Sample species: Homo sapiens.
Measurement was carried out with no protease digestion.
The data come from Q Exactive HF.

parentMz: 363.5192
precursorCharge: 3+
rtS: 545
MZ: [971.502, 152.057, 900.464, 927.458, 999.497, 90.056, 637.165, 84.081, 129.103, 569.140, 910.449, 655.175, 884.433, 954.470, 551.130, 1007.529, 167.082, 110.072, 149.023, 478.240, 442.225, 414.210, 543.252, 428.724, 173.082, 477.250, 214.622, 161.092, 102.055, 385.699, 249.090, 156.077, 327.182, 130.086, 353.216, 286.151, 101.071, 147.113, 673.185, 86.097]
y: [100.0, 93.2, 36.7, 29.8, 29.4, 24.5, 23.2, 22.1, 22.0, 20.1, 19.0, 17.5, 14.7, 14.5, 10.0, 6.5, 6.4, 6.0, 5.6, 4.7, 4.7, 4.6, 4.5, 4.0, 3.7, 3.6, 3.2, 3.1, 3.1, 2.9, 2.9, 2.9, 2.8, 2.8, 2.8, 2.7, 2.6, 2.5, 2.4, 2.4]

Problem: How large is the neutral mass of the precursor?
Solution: M = (m/z − 1.00728) × 3 = 1087.536 Da.

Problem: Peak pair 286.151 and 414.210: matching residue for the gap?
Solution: The gap amounts to 128.059; the matching residue is glutamine (Q) at residue mass 128.059.

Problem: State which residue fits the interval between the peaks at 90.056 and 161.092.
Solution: The spacing of 71.036 matches alanine (A), whose residue mass is 71.037.

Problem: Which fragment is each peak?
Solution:
m/z 90.06: y1
m/z 161.09: y2
m/z 286.15: b2
m/z 414.21: b3
m/z 543.25: b4
m/z 385.70: b6 2+
m/z 999.50: b9
m/z 910.45: b8-H2O
m/z 971.50: a9
m/z 101.07: imm Q
m/z 102.06: imm E

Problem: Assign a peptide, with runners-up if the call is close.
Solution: REQEARGTAA
Confidence: 0.99

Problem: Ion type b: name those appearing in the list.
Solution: b2, b3, b4, b6 and b9.